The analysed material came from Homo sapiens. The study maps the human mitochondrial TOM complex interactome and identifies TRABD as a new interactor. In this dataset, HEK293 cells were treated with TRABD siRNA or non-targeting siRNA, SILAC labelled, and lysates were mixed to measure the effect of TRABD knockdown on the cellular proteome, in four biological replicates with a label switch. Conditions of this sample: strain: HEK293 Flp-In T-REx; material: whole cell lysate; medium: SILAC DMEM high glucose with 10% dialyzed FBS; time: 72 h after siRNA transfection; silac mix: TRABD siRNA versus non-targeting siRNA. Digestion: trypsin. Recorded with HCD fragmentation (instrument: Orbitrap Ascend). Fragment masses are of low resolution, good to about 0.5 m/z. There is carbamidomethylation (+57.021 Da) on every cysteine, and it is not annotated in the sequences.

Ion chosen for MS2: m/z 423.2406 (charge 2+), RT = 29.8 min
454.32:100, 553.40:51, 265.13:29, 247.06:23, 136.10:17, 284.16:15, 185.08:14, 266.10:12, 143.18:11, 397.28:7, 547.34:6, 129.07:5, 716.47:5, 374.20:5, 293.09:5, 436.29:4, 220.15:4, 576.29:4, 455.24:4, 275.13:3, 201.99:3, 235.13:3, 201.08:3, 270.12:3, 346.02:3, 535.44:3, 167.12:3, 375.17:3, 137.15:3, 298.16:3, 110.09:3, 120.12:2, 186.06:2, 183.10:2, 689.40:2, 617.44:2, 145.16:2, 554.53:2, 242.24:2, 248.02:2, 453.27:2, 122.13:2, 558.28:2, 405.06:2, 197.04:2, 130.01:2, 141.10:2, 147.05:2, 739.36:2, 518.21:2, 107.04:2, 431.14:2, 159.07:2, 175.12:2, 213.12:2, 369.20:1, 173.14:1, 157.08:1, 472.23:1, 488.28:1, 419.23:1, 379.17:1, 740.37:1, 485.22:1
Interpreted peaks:
mz,ion
185.08,y1
284.16,y2
397.28,y3
454.32,y4
553.40,y5
716.47,y6
293.09,b2
167.12,y1-H2O
436.29,y4-H2O
275.13,b2-H2O
374.20,b3-H2O
265.13,a2
136.10,immonium Y
455.24,y4 M+1
554.53,y5 M+1
Peptide call: EYVGIVR[+10.0083]
Probability: 0.99
Modified residues: a heavy SILAC label on R7
Theoretical neutral mass: 844.4682 Da
Intensity explained: 64%
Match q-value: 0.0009
Protein match: H/ACA ribonucleoprotein complex subunit DKC1 (DKC1, O60832)
Protein's organism: Homo sapiens
Observed mass: 844.467 Da